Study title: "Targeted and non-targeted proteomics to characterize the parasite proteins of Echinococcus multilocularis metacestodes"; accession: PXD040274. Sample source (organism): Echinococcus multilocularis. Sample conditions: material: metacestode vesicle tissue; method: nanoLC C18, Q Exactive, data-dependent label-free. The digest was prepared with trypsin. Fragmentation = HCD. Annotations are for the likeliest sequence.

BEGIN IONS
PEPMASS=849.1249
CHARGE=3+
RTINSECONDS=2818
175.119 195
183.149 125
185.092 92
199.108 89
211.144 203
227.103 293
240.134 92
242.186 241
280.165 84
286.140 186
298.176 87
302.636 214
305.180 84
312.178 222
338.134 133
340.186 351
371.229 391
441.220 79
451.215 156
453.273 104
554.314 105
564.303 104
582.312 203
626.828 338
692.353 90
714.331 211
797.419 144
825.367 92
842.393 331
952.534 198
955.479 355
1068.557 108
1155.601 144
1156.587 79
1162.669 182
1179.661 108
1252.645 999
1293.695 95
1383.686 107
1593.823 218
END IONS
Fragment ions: [(175.119, "y1 +R"), (312.178, "y2 +H"), (441.220, "y3 +E"), (714.331, "y5 +C[+57.0215]L"), (842.393, "y6 +Q"), (955.479, "y7 +L"), (1068.557, "y8 +I"), (1155.601, "y9 +S"), (1252.645, "y10 +P"), (626.828, "y10²⁺"), (1383.686, "y11 +M"), (692.353, "y11²⁺"), (1593.823, "y13 +PL"), (797.419, "y13²⁺"), (242.186, "b2 +LK"), (371.229, "b3 +E"), (952.534, "b8"), (1162.669, "b10 +PL"), (825.367, "y6-NH3"), (183.149, "int. PL-CO"), (185.092, "int. PS"), (199.108, "int. EP-CO"), (211.144, "int. PL"), (227.103, "int. EP"), (280.165, "int. PSI-H2O"), (298.176, "int. PSI"), (340.186, "int. PEL"), (453.273, "int. PELL"), (582.312, "int. PELLE")]
Rank 1: LKEPELLEPLMPSILQC[+57.0215]LEHR (99%)
Modified residues: carbamidomethylation on C17; Bonds covered: 13 of 20; Measured neutral mass: 2544.353 Da